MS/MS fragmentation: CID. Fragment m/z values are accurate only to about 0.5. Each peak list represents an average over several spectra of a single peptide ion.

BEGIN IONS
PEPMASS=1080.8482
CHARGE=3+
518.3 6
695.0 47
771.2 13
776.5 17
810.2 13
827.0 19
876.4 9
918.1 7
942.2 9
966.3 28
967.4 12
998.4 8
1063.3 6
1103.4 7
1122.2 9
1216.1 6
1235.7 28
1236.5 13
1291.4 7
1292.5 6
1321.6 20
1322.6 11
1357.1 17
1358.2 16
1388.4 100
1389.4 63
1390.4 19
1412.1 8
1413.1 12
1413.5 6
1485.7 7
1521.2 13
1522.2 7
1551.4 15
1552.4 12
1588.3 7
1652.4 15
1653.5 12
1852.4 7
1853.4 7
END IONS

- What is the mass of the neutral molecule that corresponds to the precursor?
  3239.523 Da, where the mass equals 3 times (m/z − 1.00728).

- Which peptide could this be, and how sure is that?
  AKAEQAGDNLSC[+57.0215]IMVTYPSTHGVYEETIR (99%)

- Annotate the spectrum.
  [(810.2, "y6+"), (966.3, "y8+"), (1103.4, "y9+"), (1291.4, "y11+"), (1388.4, "y12+"), (695.0, "y12++"), (1551.4, "y13+"), (776.5, "y13++"), (1652.4, "y14+"), (827.0, "y14++"), (876.4, "y15++"), (1122.2, "y19++"), (1235.7, "y21++"), (1321.6, "y23++"), (1357.1, "y24++"), (1485.7, "y26++"), (1521.2, "y27++"), (771.2, "b8+"), (1588.3, "b15+"), (1852.4, "b17+"), (1216.1, "b23++"), (1412.1, "y25-H2O++"), (998.4, "y17++ or b10+"), (967.4, "y8+ isotope"), (1292.5, "y11+ isotope"), (1389.4, "y12+ isotope"), (1552.4, "y13+ isotope"), (1653.5, "y14+ isotope"), (1853.4, "b17+ isotope")]